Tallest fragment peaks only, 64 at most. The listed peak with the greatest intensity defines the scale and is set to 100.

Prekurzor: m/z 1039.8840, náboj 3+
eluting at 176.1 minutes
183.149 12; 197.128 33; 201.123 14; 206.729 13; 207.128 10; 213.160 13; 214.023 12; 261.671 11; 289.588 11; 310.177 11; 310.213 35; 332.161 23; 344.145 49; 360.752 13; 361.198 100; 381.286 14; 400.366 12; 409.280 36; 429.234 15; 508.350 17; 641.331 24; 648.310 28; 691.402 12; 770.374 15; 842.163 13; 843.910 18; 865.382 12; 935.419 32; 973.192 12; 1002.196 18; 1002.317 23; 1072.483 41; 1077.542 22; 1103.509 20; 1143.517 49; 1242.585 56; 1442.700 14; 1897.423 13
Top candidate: IDDLPVLVVPLEEKNVQIFADEPAYYK
Confidence: uncertain
Identified fragments:
y2	310.177
y5	641.331
y6	770.374
y9	1103.509
y18 2+	1077.542
y26 3+	1002.196
b3	344.145
a2	201.123

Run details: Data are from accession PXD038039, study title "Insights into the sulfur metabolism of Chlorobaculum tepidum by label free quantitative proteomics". The sample derives from Chlorobaculum tepidum TLS. Sample details: material: whole cell lysate; time: 40 hours post incubation. Proteins were digested with trypsin. Fragmentation method: HCD.